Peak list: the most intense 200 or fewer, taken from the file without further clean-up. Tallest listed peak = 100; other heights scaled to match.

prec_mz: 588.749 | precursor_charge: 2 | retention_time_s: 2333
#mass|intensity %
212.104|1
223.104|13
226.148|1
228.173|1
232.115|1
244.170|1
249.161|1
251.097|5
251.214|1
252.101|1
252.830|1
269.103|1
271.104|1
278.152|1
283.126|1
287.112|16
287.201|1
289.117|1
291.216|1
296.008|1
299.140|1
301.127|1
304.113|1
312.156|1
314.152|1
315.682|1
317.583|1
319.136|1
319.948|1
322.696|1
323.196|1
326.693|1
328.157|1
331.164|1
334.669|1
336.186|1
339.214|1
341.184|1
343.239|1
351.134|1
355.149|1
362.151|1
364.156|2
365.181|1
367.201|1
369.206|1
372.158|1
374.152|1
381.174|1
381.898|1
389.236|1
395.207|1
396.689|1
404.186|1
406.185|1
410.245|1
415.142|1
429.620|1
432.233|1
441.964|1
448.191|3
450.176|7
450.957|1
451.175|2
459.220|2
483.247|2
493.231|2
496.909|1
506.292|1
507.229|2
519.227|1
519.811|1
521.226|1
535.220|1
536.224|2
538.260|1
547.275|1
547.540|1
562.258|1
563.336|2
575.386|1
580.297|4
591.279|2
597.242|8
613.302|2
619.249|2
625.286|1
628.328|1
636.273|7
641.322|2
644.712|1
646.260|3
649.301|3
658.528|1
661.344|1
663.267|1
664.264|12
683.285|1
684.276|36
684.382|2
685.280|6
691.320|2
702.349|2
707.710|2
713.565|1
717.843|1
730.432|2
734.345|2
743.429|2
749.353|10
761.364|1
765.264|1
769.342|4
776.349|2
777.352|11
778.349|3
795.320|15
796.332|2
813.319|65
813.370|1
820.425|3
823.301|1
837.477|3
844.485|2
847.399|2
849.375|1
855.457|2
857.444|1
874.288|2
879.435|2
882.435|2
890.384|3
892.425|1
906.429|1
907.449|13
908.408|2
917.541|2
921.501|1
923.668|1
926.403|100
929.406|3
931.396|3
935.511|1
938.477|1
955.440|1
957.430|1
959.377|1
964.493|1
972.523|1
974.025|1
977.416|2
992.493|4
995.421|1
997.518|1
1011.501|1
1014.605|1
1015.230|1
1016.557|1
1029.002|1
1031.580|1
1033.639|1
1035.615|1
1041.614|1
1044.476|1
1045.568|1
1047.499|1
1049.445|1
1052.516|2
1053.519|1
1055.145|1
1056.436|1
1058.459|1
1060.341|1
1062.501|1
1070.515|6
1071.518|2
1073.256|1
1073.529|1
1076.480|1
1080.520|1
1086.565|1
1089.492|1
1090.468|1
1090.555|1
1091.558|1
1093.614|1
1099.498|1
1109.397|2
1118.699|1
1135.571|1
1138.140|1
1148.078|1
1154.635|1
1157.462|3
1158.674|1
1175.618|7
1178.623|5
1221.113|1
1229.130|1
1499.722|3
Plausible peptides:
1. SYLESFYHM 99%
PTMs: none; Formula: C55H73N11O16S; Bond coverage: 6 of 8; Taxon: Homo sapiens; Residues the ladder does not order: S1-Y2, H8-M9
Fragment annotation:
a2	223.10
b2	251.10
b2 M+1	252.10
y2-H2O	269.10
y2	287.11
YH internal	301.13
a3	336.19
FYH internal	448.19
y3	450.18
y3 M+1	451.18
b4	493.23
SFYH internal	535.22
y8-H2O 2+	536.22
b5-H2O	562.26
y4	597.24
y5	684.28
y5 M+1	685.28
y6-H2O	795.32
y6-H2O M+1	796.33
y6	813.32
b7	890.38
y7-H2O	908.41
y7	926.40

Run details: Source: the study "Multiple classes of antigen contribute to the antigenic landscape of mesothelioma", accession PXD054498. Organism of origin: Homo sapiens. Sample conditions: material: pleural effusion cells; clinical group: epithelioid malignant pleural mesothelioma; extract: HLA class I peptides (W6/32 immunoprecipitation). Enzyme field: none; sample not digested. What were the spectra measured on? Bruker Daltonics timsTOF series.